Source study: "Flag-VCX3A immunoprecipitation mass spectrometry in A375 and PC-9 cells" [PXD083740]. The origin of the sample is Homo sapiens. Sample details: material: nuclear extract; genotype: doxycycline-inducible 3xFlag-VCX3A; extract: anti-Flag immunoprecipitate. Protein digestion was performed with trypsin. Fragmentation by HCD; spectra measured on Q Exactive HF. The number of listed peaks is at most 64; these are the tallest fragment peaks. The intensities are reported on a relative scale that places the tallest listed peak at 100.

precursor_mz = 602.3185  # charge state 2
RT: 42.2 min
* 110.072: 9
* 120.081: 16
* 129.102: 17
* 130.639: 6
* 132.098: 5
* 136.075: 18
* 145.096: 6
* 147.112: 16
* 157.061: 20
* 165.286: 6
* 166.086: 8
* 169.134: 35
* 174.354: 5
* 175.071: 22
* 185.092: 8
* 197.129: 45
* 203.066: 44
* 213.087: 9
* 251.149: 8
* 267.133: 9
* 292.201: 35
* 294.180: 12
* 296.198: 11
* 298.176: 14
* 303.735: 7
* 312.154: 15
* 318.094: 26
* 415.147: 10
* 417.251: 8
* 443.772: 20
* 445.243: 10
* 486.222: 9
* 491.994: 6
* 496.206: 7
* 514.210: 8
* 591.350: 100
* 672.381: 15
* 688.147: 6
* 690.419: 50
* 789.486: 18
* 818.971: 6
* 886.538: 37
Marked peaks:
- y1 +K, 147.11
- y2 +F, 294.18
- y5 +PSL, 591.35
- y6 +V, 690.42
- y7 +V, 789.49
- y8 +P, 886.54
- y8^2+, 443.77
- b2 +SD, 203.07
- b3 +D, 318.09
- b4 +P, 415.15
- b5 +V, 514.21
- y1-18, 129.10
- b5-18, 496.21
- a2, 175.07
- a5, 486.22
- internal PV-28, 169.13
- internal PS, 185.09
- internal PV, 197.13
- internal DP, 213.09
- internal PVV, 296.20
- internal PSL, 298.18
- internal DPV, 312.15
- internal PSLF, 445.24
- imm F, 120.08
Proposed peptide: SDDPVVPSLFK (99%)
Modifications: none
Calculated monoisotopic mass: 1202.6183 Da
Precursor mass error: +3.4 ppm
Intensity explained: 75%
Bonds covered: 7 of 10
Precursor neutral mass: 1202.622 Da
Order not shown by the fragments: S1-D2, P7-L9